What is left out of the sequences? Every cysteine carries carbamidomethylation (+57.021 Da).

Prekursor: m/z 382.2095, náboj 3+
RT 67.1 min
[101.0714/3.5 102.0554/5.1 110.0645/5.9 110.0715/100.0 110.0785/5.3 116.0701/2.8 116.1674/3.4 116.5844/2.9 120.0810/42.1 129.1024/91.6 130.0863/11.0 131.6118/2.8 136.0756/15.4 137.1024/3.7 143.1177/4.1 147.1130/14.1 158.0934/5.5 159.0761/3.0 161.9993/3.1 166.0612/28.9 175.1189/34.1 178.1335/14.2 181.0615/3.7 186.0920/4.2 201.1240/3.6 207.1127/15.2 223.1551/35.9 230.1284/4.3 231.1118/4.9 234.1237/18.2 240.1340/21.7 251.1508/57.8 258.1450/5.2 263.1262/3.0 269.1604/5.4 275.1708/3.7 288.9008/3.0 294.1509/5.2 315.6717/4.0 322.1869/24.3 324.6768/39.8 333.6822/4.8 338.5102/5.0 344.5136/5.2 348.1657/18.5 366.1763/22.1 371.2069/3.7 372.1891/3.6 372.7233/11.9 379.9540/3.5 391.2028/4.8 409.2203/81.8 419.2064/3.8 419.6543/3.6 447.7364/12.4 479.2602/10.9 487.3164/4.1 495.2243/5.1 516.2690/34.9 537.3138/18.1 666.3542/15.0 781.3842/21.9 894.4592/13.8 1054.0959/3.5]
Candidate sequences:
- IHLDEKSFR, probability 99%
Bonds covered: 8 of 8; Protein match: Transaldolase (TALDO1, P37837); Precursor neutral mass: 1143.607 Da
Fragment annotation:
mz,ion
102.0554,imm. E
110.0715,imm. H
120.0810,imm. F
158.0934,y1-NH3
175.1189,y1
223.1551,a2
240.1340,b4²⁺
251.1508,b2
258.1450,EK internal
269.1604,y4²⁺
322.1869,y2
324.6768,y5-H2O²⁺
333.6822,y5²⁺
344.5136,y8³⁺
366.1763,HLD internal
409.2203,y3
447.7364,y7²⁺
479.2602,b4
516.2690,y8²⁺
537.3138,y4
666.3542,y5
781.3842,y6
894.4592,y7

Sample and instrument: Organism(s): Homo sapiens. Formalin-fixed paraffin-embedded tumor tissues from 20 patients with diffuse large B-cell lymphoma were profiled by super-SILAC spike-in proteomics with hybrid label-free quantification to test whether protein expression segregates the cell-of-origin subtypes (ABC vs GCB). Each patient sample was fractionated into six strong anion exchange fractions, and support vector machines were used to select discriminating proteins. Recorded for this sample: material: formalin-fixed paraffin-embedded tumor tissue; clinical group: diffuse large B-cell lymphoma; mixed: patient tumor and super-SILAC cell line standard; extract: tryptic peptides, strong anion exchange fractionation. Protease used: trypsin. MS/MS fragmentation: HCD.